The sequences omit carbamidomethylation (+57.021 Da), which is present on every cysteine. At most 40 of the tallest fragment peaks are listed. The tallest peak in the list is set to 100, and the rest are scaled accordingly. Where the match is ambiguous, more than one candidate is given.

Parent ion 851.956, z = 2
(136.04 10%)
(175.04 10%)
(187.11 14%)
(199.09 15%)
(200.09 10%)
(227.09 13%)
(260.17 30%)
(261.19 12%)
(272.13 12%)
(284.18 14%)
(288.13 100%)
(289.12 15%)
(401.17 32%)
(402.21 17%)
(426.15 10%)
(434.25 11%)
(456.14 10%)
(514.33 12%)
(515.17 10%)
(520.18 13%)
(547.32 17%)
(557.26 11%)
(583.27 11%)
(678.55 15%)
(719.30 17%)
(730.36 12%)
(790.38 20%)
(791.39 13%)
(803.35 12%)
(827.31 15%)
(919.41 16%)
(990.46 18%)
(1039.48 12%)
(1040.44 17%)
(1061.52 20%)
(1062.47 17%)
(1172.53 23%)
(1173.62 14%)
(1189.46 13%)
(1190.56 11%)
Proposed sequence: TWLIQAAEAGDLSTVK - 99%
Elemental formula: C76H123N19O25; Calculated monoisotopic mass: 1701.8938 Da; Matched intensity: 57%; Neutral mass: 1701.897 Da
Ions assigned: 434.25 is y4, 547.32 is y5, 719.30 is y7, 790.38 is y8, 919.41 is y9, 990.46 is y10, 1061.52 is y11, 1189.46 is y12, 288.13 is b2, 401.17 is b3, 514.33 is b4, 1172.53 is y12-NH3, 260.17 is a2, 791.39 is y8 isotope, 1062.47 is y11 isotope, 1173.62 is y12-NH3 isotope, 1190.56 is y12 isotope

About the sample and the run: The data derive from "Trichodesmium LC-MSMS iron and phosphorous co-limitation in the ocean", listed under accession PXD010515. The material is from Trichodesmium erythraeum IMS101. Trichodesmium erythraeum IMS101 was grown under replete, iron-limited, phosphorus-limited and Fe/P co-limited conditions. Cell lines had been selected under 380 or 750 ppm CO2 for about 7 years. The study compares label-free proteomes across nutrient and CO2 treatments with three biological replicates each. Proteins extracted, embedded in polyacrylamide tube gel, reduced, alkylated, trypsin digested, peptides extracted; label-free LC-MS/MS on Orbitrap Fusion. Digested with trypsin. Mass spectrometer used: Orbitrap Fusion. Fragment tolerance: 0.5 m/z.